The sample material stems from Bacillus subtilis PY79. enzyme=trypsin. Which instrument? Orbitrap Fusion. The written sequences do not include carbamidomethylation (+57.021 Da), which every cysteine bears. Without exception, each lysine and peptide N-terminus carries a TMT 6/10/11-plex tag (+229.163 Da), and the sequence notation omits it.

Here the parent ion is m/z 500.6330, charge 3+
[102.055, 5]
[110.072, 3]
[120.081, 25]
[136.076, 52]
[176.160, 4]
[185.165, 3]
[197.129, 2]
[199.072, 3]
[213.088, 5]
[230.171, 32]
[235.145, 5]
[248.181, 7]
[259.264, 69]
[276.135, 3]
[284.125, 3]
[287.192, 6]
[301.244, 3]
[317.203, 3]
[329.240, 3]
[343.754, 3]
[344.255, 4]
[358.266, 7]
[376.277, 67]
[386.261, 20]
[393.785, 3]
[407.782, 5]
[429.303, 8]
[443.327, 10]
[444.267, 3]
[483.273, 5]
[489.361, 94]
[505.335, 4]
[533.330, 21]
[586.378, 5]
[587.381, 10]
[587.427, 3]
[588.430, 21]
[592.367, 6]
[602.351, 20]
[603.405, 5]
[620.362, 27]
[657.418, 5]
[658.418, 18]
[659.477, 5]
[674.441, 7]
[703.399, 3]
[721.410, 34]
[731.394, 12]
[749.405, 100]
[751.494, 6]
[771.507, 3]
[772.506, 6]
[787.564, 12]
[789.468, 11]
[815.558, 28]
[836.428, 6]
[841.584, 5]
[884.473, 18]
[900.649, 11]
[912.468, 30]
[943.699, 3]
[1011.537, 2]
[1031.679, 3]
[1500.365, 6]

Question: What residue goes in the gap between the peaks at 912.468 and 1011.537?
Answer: The gap amounts to 99.069; the matching residue is valine (V) at residue mass 99.068.

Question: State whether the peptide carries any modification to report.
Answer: No modification to report.

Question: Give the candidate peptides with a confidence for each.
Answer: GVFSEYVLK
Match confidence: almost certain

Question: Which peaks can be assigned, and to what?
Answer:
* 102.06 = immonium E
* 120.08 = immonium F
* 136.08 = immonium Y
* 230.17 = cleaved tag
* 287.19 = b1
* 358.27 = a2
* 376.28 = y1
* 386.26 = b2
* 489.36 = y2
* 505.34 = a3
* 533.33 = b3
* 588.43 = y3
* 592.37 = a4
* 602.35 = b4-H2O
* 620.36 = b4
* 721.41 = a5
* 731.39 = b5-H2O
* 749.41 = b5
* 751.49 = y4
* 884.47 = a6
* 912.47 = b6
* 1011.54 = b7

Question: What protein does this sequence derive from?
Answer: Peptidoglycan-N-acetylmuramic acid deacetylase PdaA (pdaA, O34928), residues 167 to 175.

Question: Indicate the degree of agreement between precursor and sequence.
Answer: Theory gives m/z 500.6340; the error is then -2.0 ppm.

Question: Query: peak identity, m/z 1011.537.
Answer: For m/z 1011.537, the assignment is b7: the first 7 residues (GVFSEYV), charge 1+.